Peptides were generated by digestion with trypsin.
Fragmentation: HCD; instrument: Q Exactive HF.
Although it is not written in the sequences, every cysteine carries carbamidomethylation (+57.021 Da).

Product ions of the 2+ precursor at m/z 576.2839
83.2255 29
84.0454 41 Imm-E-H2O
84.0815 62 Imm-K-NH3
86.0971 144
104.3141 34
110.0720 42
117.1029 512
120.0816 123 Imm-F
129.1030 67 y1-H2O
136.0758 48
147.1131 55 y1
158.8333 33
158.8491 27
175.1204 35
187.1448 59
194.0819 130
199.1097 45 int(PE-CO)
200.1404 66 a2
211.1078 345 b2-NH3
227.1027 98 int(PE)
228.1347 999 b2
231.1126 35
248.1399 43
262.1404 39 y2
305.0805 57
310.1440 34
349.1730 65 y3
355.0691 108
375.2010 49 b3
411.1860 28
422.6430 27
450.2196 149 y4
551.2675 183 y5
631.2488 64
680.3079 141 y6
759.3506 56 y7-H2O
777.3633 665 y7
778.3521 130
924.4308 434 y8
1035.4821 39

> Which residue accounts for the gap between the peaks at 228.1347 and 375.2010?
Gap 147.0663: phenylalanine (F), residue mass 147.0684.

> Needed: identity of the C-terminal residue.
Lysine, symbol K.

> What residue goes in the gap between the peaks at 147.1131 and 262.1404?
The match is aspartate (D): gap 115.0273, residue mass 115.0269.

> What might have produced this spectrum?
VQFPETTSDK
Est. probability: 0.99

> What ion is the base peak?
At m/z 228.1347 the ion is b2, which denotes the first 2 residues (VQ), charge 1+.

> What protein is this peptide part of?
Uncharacterized protein (SMACR_00311, A0A8S9A492), residues 48 to 57.